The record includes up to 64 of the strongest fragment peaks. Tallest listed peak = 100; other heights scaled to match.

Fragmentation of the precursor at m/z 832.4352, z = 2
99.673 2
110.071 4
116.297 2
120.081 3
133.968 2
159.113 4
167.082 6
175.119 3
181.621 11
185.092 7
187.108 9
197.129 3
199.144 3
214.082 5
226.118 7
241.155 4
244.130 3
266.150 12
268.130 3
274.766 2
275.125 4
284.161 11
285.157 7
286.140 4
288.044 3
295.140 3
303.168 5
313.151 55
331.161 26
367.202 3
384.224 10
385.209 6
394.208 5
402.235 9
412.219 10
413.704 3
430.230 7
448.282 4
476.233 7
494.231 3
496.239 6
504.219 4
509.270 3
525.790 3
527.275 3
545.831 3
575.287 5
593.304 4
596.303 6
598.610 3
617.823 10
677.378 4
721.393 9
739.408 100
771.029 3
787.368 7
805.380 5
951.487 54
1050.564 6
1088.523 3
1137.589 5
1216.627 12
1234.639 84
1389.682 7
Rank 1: VSGSVPSVPDPGHTTVK
Estimated confidence: firm, 99%
Alternative assignments: none
Formula: C72H118N20O25 | Neutral mass: 1662.856 Da
Fragment annotation:
| m/z | ion |
|---|---|
| 448.282 | y_4 |
| 739.408 | y_7 |
| 951.487 | y_9 |
| 1050.564 | y_10 |
| 525.790 | y_10++ |
| 1137.589 | y_11 |
| 1234.639 | y_12 |
| 617.823 | y_12++ |
| 187.108 | b_2 |
| 244.130 | b_3 |
| 331.161 | b_4 |
| 430.230 | b_5 |
| 527.275 | b_6 |
| 721.393 | y_7-H2O |
| 1216.627 | y_12-H2O |
| 226.118 | b_3-H2O |
| 313.151 | b_4-H2O |
| 412.219 | b_5-H2O |
| 509.270 | b_6-H2O |
| 596.303 | b_7-H2O |
| 159.113 | a_2 |
| 303.168 | a_4 |
| 402.235 | a_5 |
| 167.082 | int PS-H2O |
| 185.092 | int PS |
| 197.129 | int VP |
| 266.150 | int SVP-H2O |
| 284.161 | int SVP |
| 496.239 | int PSVPD |
| 504.219 | int PDPGH |
| 593.304 | int PGHTTV |
| 110.071 | imm. H |

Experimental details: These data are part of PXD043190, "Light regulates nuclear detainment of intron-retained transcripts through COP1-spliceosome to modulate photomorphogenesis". Sample: Arabidopsis thaliana. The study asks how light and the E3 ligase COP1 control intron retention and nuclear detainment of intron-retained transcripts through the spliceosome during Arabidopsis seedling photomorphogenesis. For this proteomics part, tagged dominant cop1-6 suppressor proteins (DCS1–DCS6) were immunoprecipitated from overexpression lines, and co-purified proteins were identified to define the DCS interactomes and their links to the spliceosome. Sample details: genotype: DCS3 overexpression (HA tag); treatment: immunoprecipitation bait DCS3 (HA tag). Proteins were digested with trypsin. Acquisition details: instrument Orbitrap Fusion, fragmentation HCD.